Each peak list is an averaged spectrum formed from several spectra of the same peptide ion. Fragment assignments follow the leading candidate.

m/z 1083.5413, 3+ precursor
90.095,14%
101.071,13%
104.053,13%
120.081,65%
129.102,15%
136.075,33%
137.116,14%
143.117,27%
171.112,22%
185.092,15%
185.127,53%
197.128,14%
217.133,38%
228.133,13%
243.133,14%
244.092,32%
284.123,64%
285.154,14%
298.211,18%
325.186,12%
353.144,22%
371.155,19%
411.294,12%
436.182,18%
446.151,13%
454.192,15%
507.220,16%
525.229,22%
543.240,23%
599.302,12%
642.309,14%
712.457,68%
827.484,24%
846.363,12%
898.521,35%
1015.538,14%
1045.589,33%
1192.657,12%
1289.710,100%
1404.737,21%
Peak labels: 185.13: y1, 298.21: y2, 411.29: y3, 712.46: y6, 827.48: y7, 898.52: y8, 1045.59: y9, 1192.66: y10, 1289.71: y11, 1404.74: y12, 171.11: b2, 285.15: b3, 846.36: b8, 143.12: a2, 228.13: internal-IN, 244.09: internal-NE, 284.12: internal-PDA, 371.16: internal-PDAS, 446.15: internal-NESD, 507.22: internal-DPFF, 543.24: internal-PDASTA, 104.05: imm(M), 120.08: imm(F)
Potential peptides:
* GINESDMVLMPDASTAVIDPFFADSTLIIR[+10.0083] (prob. 90%)
Chemical formula: C137[13C]6H228N30[15N]4O47S2 | Order taken from the database: G1-I2, E4-V8, L9-I18, S25-L27

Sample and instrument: In terms of species, the sample is from Escherichia coli. Peptide fragmentation: HCD.